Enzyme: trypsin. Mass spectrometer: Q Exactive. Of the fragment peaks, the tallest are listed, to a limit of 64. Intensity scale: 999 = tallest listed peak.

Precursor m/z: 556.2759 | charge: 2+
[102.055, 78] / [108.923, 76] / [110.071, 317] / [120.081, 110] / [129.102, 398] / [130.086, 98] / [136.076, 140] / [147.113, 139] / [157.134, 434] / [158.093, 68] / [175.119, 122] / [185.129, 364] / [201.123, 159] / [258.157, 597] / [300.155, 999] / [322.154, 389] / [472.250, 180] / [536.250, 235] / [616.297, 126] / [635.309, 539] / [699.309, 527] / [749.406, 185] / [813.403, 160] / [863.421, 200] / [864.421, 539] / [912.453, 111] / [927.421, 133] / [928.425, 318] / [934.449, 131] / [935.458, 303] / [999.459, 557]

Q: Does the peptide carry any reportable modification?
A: The answer is yes: oxidation on M8.

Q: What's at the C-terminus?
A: Arginine, written R.

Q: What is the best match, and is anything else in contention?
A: IADLYVDM[Oxidation]R
Confidence: confident, 99%

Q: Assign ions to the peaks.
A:
136.076  immonium Y
157.134  a2
158.093  y1-NH3
175.119  y1
185.129  b2
258.157  y2-CH4SO
300.155  b3
322.154  y2
472.250  y4-CH4SO
536.250  y4
699.309  y5
863.421  y7-CH4SO
927.421  y7

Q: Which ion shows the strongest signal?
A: The m/z 300.155 peak is b3, meaning the first 3 residues (IAD), charge 1+.